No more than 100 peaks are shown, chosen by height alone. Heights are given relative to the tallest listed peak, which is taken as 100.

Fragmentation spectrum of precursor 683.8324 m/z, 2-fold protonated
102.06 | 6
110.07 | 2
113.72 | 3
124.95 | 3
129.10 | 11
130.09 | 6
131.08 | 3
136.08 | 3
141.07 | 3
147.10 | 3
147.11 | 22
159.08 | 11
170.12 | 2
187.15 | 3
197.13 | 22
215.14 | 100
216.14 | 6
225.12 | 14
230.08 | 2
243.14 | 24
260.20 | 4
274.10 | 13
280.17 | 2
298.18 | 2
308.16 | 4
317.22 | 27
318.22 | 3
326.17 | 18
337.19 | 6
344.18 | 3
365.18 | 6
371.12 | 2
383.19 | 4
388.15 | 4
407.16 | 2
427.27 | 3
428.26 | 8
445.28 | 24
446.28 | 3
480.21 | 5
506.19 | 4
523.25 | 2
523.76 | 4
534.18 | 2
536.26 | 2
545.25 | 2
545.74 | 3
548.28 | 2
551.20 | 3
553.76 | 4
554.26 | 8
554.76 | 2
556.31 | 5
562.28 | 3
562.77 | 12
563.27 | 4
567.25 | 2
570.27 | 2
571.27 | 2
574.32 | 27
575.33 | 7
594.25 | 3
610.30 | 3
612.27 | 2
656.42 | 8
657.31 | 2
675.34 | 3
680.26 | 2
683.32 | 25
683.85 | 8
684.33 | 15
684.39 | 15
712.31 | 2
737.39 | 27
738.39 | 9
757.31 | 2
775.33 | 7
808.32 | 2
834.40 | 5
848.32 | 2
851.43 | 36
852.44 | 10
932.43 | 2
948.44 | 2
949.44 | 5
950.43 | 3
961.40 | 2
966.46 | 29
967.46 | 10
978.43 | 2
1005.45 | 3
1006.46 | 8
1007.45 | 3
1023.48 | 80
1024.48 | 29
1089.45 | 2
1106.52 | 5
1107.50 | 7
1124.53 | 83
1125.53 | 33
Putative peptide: ELTGDNYEQGLK, near certain
PTMs: none
Molecular formula: C58H91N15O23
Monoisotopic mass: 1365.6412 Da
Error: +6.6 ppm
Intensity explained: 79%
Cleavages seen: 10 of 11
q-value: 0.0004
Precursor neutral mass: 1365.650 Da
Termini: one end was not made by the enzyme
Residues whose order the peaks leave open: E1-L2
Identified fragments:
| m/z | ion |
|---|---|
| 215.14 | a2 |
| 1124.53 | y10 |
| 1023.48 | y9 |
| 851.43 | y7 |
| 1125.53 | y10 13C |
| 966.46 | y8 |
| 1024.48 | y9 13C |
| 317.22 | y3 |
| 737.39 | y6 |
| 574.32 | y5 |
| 243.14 | b2 |
| 445.28 | y4 |
| 147.11 | y1 |
| 326.17 | b3-H2O |
| 225.12 | b2-H2O |
| 274.10 | TGD internal |
| 562.77 | y10(2+) |
| 129.10 | y1-H2O |
| 159.08 | TG internal |
| 967.46 | y8 13C |
| 852.44 | y7 13C |
| 738.39 | y6 13C |
| 428.26 | y4-NH3 |
| 554.26 | y10-NH3(2+) |
| 775.33 | b7-H2O |
| 1107.50 | y10-NH3 |
| 575.33 | y5 13C |
| 102.06 | a1 |
| 130.09 | y1-NH3 |
| 216.14 | a2 13C |
| 834.40 | y7-NH3 |
| 949.44 | y8-NH3 |
| 1106.52 | y10-H2O |
| 556.31 | y5-H2O |
| 563.27 | y10(2+) 13C |
| 553.76 | y10-H2O(2+) |
| 383.19 | b4-H2O |
| 260.20 | y2 |
| 388.15 | TGDN internal |
| 344.18 | b3 |
| 136.08 | imm. Y |
| 950.43 | y8-NH3 13C |
| 446.28 | y4 13C |
| 131.08 | TG-CO internal |
| 141.07 | TG-H2O internal |
| 427.27 | y4-H2O |
| 318.22 | y3 13C |
| 610.30 | y11-H2O(2+) |
| 407.16 | NYE internal |
| 230.08 | DN internal |
| 1089.45 | b10-H2O |
| 948.44 | y8-H2O |
| 554.76 | y10-NH3(2+) 13C |

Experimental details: The specimen is from Desulfofundulus sp. TPOSR. Recorded for this sample: strain: TPOSR (DSM 110707); genome: GCF_011393055.1; material: cells; time: mid-exponential phase. Proteins were subjected to digestion with trypsin. Which instrument and fragmentation? Orbitrap Exploris 480 and HCD.